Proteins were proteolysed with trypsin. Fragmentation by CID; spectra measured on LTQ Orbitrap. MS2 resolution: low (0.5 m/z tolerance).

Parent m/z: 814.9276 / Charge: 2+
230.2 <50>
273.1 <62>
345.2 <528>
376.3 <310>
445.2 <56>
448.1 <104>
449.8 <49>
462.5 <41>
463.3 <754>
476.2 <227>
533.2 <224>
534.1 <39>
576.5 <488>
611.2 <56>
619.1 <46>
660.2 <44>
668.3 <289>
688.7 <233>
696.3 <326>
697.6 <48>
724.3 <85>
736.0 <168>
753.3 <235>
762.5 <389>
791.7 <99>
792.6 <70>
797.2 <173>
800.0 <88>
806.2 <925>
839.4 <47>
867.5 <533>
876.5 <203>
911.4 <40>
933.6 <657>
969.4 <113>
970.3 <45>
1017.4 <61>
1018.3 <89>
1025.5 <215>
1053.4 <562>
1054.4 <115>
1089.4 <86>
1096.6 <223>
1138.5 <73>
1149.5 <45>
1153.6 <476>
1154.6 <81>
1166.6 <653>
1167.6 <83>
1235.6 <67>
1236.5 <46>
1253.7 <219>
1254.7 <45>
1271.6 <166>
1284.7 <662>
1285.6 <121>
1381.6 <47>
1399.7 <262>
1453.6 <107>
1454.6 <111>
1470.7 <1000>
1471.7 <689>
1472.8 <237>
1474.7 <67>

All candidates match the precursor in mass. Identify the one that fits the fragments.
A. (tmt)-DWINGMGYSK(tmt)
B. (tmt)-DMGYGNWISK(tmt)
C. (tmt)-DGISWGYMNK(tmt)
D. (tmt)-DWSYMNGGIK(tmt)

B

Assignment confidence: 99%
Matched peaks:
| m/z | ion |
|---|---|
| 806.2 | p-H2O++ |
| 463.3 | y2 |
| 1284.7 | y9 |
| 933.6 | y6 |
| 1166.6 | b8 |
| 1053.4 | b7 |
| 867.5 | b6 |
| 345.2 | b1 |
| 576.5 | y3 |
| 1153.6 | y8 |
| 762.5 | y4 |
| 696.3 | b4 |
| 376.3 | y1 |
| 668.3 | a4 |
| 753.3 | b5 |
| 476.2 | b2 |
| 533.2 | b3 |
| 1096.6 | y7 |
| 1253.7 | b9 |
| 1025.5 | a7 |
| 876.5 | y5 |
| 1285.6 | y9 iso1 |
| 1054.4 | b7 iso1 |
| 448.1 | a2 |
| 1167.6 | b8 iso1 |
| 1154.6 | y8 iso1 |
| 1138.5 | a8 |
| 1235.6 | b9-H2O |
| 445.2 | y2-H2O |
| 839.4 | a6 |
| 1254.7 | b9 iso1 |
| 1149.5 | b8-NH3 |
| 534.1 | b3 iso1 |